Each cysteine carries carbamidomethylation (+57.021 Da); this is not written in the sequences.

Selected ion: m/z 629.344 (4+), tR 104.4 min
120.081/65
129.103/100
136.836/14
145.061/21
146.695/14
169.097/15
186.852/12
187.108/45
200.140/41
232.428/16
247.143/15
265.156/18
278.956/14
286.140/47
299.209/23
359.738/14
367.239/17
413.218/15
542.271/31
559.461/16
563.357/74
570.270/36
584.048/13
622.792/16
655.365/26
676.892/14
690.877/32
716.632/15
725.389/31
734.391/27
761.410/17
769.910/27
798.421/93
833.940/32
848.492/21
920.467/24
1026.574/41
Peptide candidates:
  DVAFHPLRPYIASAGADGLAKVFV - 90%
Modified residues: none; Calculated monoisotopic mass: 2513.3431 Da; Matched intensity: 64%; Bond coverage: 11 of 23; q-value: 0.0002; Protein's organism: Trichoplusia ni; Measured neutral mass: 2513.347 Da
Peak labels: 120.081 (imm F) | 187.108 (a2) | 200.140 (int. AK) | 247.143 (y2-H2O) | 265.156 (y2) | 286.140 (b3) | 299.209 (int. AKV) | 367.239 (y7(2+)) | 542.271 (a5) | 563.357 (y5) | 570.270 (b5) | 655.365 (b11(2+)) | 690.877 (b12(2+)) | 725.389 (b13-H2O(2+)) | 734.391 (b13(2+)) | 769.910 (b14(2+)) | 798.421 (b15(2+)) | 833.940 (b16(2+)) | 848.492 (y8)

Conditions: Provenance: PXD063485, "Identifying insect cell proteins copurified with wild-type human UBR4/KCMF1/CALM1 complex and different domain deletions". Sample species: Trichoplusia ni. The sample: strain: High Five cells; material: purified recombinant human UBR4/KCMF1/CALM1 complex with copurified insect proteins; extract: HisTrap affinity and size-exclusion purification. Enzyme used for proteolysis: Asp-N. Spectra were acquired by HCD fragmentation; the instrument was Orbitrap Exploris 480.